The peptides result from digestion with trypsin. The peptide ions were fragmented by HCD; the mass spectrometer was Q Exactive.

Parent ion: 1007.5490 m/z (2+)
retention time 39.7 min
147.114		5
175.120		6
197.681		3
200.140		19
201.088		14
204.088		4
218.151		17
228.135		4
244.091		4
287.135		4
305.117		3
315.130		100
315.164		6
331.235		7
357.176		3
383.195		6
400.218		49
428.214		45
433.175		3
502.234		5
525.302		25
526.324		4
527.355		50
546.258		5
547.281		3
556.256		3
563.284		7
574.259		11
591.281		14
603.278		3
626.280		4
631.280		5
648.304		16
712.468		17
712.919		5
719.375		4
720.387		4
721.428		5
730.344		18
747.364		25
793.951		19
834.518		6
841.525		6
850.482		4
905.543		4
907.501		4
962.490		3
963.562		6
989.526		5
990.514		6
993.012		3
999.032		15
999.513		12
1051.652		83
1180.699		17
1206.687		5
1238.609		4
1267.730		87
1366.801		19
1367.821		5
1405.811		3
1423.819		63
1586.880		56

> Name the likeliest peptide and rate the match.
AENIYGVSEPLEGKPVIAK [high]

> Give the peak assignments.
147.114: y1, 200.140: y2-H2O, 201.088: b2, 218.151: y2, 228.135: int NI, 287.135: a3, 315.130: b3, 315.164: int EGK, 331.235: y3, 357.176: int ENI, 400.218: a4, 428.214: b4, 525.302: int PLEGK, 526.324: y10²⁺, 527.355: y5, 563.284: a5, 574.259: b5-NH3, 591.281: b5, 631.280: b6-NH3, 648.304: b6, 712.468: y7, 719.375: a7, 730.344: b7-NH3, 747.364: b7, 793.951: y15²⁺, 841.525: y8, 850.482: y16²⁺, 907.501: y17²⁺, 999.032: p-NH3²⁺, 1051.652: y10, 1180.699: y11, 1267.730: y12, 1366.801: y13, 1405.811: y14-H2O, 1423.819: y14, 1586.880: y15

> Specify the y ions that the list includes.
y1, y2, y3, y5, y7, y8, y10, y11, y12, y13, y14, y15, y16 and y17.

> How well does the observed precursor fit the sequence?
Referenced to the computed m/z of 1007.5464, the error is +2.6 ppm.